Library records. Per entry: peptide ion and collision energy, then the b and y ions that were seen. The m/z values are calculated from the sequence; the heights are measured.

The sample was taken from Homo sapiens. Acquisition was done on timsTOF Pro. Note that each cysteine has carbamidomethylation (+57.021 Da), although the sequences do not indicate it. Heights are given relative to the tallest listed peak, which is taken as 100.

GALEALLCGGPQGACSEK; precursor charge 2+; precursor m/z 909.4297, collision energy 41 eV
242.15, 25 (b3)
363.19, 19 (y3)
371.19, 38 (b4)
442.23, 20 (b5)
523.22, 18 (y4)
555.31, 100 (b6)
594.26, 18 (y5)
651.28, 12 (y6)
668.40, 17 (b7)
828.43, 41 (b8)
876.39, 23 (y8)
885.45, 20 (b9)
933.41, 15 (y9)
942.47, 21 (b10)
990.43, 27 (y10)
1150.46, 63 (y11)
1224.60, 17 (b13)
1263.55, 30 (y12)
1295.64, 15 (b14)
1376.63, 13 (y13)
1447.67, 37 (y14)

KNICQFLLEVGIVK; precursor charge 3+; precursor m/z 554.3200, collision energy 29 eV
359.27, 44 (y3)
396.20, 100 (b6++)
416.29, 64 (y4)
515.36, 54 (y5)
516.26, 63 (b4)
644.32, 65 (b5)
644.40, 66 (y6)
757.48, 68 (y7)
791.39, 75 (b6)
870.57, 42 (y8)
904.47, 48 (b7)
1017.55, 23 (b8)

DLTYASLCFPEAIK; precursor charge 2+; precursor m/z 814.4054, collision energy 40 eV
330.17, 68 (b3)
493.23, 61 (b4)
557.33, 70 (y5)
564.27, 100 (b5)
651.30, 57 (b6)
704.40, 89 (y6)
764.38, 54 (b7)
864.43, 86 (y7)
977.51, 74 (y8)
1064.54, 84 (y9)
1135.58, 75 (y10)
1298.64, 47 (y11)

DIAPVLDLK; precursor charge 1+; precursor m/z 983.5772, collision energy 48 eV
229.12, 66 (b2)
397.21, 78 (b4)
488.31, 28 (y4)
496.28, 100 (b5)
587.38, 45 (y5)
837.47, 76 (b8)

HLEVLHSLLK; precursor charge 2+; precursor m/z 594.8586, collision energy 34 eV
380.19, 87 (b3)
460.31, 58 (y4)
479.26, 70 (b4)
592.35, 54 (b5)
597.37, 73 (y5)
710.46, 100 (y6)
729.40, 80 (b6)
809.52, 97 (y7)
938.57, 66 (y8)
1042.60, 78 (b9)
1051.65, 17 (y9)

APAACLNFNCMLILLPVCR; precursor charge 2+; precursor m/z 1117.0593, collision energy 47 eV
531.27, 45 (y4)
584.29, 64 (b6)
644.35, 100 (y5)
757.44, 78 (y6)
845.40, 22 (b8)
870.52, 37 (y7)
983.61, 68 (y8)
1114.65, 50 (y9)
1119.47, 17 (b10)
1363.60, 28 (b12)

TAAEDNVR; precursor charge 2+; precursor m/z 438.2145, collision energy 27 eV
388.23, 72 (y3)
503.26, 80 (y4)
632.30, 100 (y5)
703.34, 96 (y6)
774.37, 96 (y7)

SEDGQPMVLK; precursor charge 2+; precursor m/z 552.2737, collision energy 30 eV
260.20, 100 (y2)
359.27, 69 (y3)
389.13, 60 (b4)
587.36, 84 (y5)
772.44, 53 (y7)
887.47, 39 (y8)
957.43, 19 (b9)

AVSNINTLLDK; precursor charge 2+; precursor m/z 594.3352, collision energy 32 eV
372.19, 100 (b4)
375.22, 99 (y3)
488.31, 83 (y4)
589.36, 52 (y5)
703.40, 78 (y6)
816.48, 62 (y7)
930.53, 63 (y8)
1017.56, 39 (y9)

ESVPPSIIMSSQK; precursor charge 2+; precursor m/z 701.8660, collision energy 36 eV
362.20, 52 (y3)
413.20, 77 (b4)
580.28, 100 (y5)
806.44, 35 (y7)
893.48, 58 (y8)
990.53, 60 (y9)
1087.58, 45 (y10)

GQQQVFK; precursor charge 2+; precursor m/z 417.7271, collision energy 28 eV
294.18, 100 (y2)
314.15, 35 (b3)
393.25, 82 (y3)
442.20, 26 (b4)
521.31, 54 (y4)
541.27, 20 (b5)
649.37, 38 (y5)